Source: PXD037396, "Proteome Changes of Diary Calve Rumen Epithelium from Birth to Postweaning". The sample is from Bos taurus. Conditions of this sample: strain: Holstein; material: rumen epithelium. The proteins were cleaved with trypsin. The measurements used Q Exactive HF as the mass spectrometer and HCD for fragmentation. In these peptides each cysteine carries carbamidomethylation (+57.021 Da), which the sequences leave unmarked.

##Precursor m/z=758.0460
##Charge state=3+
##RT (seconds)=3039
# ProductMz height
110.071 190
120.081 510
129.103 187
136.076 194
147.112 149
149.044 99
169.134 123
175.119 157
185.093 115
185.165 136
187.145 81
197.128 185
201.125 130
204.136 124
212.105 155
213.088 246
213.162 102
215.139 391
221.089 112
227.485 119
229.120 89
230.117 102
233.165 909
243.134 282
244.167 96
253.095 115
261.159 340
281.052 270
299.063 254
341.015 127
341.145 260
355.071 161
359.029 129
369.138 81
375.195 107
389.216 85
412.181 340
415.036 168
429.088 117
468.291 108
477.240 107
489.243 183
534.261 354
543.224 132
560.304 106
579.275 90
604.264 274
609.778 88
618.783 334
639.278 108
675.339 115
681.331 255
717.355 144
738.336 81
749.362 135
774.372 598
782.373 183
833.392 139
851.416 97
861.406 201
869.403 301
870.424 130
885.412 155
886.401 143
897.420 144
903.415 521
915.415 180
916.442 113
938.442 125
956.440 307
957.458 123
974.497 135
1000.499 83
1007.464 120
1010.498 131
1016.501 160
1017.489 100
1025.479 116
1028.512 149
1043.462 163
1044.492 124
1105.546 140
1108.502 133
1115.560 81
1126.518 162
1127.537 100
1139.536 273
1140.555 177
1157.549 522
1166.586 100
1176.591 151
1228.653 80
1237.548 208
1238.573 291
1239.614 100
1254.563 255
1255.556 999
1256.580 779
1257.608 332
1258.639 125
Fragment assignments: [(110.071, "imm. H"), (129.103, "y1-H2O"), (136.076, "imm. Y"), (147.112, "y1"), (215.139, "a2"), (243.134, "b2"), (261.159, "y2"), (375.195, "y3"), (489.243, "y4"), (579.275, "b10++"), (604.264, "y5"), (717.355, "y6"), (774.372, "y7"), (885.412, "y8-H2O"), (886.401, "y8-NH3"), (897.420, "b8-H2O"), (903.415, "y8"), (915.415, "b8"), (1010.498, "b9-H2O"), (1016.501, "y9"), (1028.512, "b9"), (1115.560, "y10"), (1139.536, "b10-H2O"), (1157.549, "b10"), (1239.614, "b11-NH3")]
Likeliest peptide: ELYLSHN[Deamidated]GIEVIEGLDNNNK (0.90)
Modified residues: deamidation on N7 | Elemental formula: C98H154N26O36 | Share of listed intensity explained: 29% | Protein match: Protein phosphatase 1 regulatory subunit 7 (PPP1R7, Q3T0W4) | Position in protein: 256-275 | Protein's organism: Bos taurus | Measured neutral mass: 2271.116 Da